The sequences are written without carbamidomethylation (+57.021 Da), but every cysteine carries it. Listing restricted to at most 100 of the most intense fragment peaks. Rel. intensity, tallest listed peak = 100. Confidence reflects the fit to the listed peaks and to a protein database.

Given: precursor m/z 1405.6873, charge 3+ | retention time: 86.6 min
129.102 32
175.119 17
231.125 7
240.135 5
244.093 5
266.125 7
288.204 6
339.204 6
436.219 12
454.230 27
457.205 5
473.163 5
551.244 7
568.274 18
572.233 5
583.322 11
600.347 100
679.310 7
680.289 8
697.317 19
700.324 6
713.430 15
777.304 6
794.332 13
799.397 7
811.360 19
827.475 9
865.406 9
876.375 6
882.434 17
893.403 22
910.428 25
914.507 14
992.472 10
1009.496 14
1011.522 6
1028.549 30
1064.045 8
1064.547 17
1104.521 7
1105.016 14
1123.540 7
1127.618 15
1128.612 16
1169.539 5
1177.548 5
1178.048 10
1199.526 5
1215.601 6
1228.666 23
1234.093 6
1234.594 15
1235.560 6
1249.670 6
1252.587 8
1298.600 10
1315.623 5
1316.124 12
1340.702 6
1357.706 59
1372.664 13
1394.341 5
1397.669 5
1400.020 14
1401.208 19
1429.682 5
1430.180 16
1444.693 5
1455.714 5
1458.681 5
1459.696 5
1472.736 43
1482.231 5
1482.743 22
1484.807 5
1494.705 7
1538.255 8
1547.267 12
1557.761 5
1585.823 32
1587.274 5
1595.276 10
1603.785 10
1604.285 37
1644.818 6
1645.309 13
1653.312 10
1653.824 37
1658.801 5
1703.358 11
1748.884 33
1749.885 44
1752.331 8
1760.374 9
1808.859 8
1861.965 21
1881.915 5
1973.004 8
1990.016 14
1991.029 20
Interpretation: [Gln->pyro-Glu]-QVKDNENVVNEYSSELEKHQLYIDETVNSNIPTNLR (confidence 99%)
Modified residues: cyclisation to pyroglutamate on the N-terminus
Theoretical neutral mass: 4214.0404 Da
Precursor error: -0.1 ppm
Matched intensity: 74%
Protein match: Fibrinogen beta chain (FGB, P02675)
Taxon: Homo sapiens
Precursor neutral mass: 4214.040 Da
Peak identities: 175.119 y1; 244.093 int NE; 266.125 int HQ; 288.204 y2; 339.204 b3; 436.219 b4-H2O; 454.230 b4; 457.205 int NENV; 473.163 int DNEN; 551.244 b5-NH3; 568.274 b5; 583.322 y5-NH3; 600.347 y5; 679.310 b6-H2O; 680.289 b6-NH3; 697.317 b6; 713.430 y6; 794.332 b7-NH3; 811.360 b7; 827.475 y7; 882.434 a8; 893.403 b8-NH3; 910.428 b8; 914.507 y8; 992.472 b9-NH3; 1009.496 b9; 1011.522 y9-NH3; 1028.549 y9; 1064.045 y18²⁺; 1064.547 y18²⁺ isotope; 1104.521 b19-H2O²⁺; 1105.016 b19-NH3²⁺; 1123.540 b10; 1127.618 y10; 1128.612 y10 isotope; 1177.548 b20²⁺; 1178.048 b20²⁺ isotope; 1228.666 y11; 1234.093 b21²⁺; 1234.594 b21²⁺ isotope; 1235.560 b11-NH3; 1252.587 b11; 1315.623 b22²⁺; 1316.124 b22²⁺ isotope; 1357.706 y12; 1400.020 parent-NH3³⁺; 1429.682 b24²⁺; 1430.180 b24²⁺ isotope; 1455.714 y13-NH3; 1472.736 y13; 1482.231 y25²⁺; 1538.255 y26-NH3²⁺; 1585.823 y14; 1595.276 y27-NH3²⁺; 1603.785 y27²⁺; 1644.818 y28-NH3²⁺; 1645.309 y28-NH3²⁺ isotope; 1653.312 y28²⁺; 1748.884 y15; 1749.885 y15 isotope; 1861.965 y16; 1973.004 y17-NH3; 1990.016 y17; 1991.029 y17 isotope

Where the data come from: Taxon: Homo sapiens. The sample: clinical group: histologically normal; time: fetal; material: liver; extract: basic reversed-phase peptide fractionation; method: basic reversed-phase fractionation, LTQ Orbitrap Elite; fraction: 08. Proteins were subjected to digestion with trypsin. Fragmentation method: HCD.